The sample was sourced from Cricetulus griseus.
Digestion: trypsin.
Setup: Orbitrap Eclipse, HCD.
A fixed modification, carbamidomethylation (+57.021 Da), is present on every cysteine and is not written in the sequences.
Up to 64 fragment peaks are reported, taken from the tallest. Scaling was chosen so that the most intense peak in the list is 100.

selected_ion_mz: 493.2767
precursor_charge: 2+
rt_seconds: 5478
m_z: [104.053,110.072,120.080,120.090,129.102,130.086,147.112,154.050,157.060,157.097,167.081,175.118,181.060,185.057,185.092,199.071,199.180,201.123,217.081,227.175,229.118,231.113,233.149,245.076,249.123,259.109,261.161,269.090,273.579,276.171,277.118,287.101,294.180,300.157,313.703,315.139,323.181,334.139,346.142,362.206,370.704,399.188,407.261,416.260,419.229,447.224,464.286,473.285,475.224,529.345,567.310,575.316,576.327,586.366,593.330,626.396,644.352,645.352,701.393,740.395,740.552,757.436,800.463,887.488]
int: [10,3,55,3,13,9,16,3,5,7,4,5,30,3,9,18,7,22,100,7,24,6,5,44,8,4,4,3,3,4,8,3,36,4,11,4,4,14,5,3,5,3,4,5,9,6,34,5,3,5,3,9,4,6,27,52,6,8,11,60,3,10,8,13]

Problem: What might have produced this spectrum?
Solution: DLMPLLQR
Posterior probability: 98%
Lower-ranked matches: nothing close

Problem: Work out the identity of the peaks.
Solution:
626.396 y5
229.118 b2
201.123 a2
313.703 y5++
104.053 Imm-M
757.436 y6
175.118 y1
370.704 y6-NH3++
416.260 y3
529.345 y4

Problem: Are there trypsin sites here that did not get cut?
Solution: No site was missed.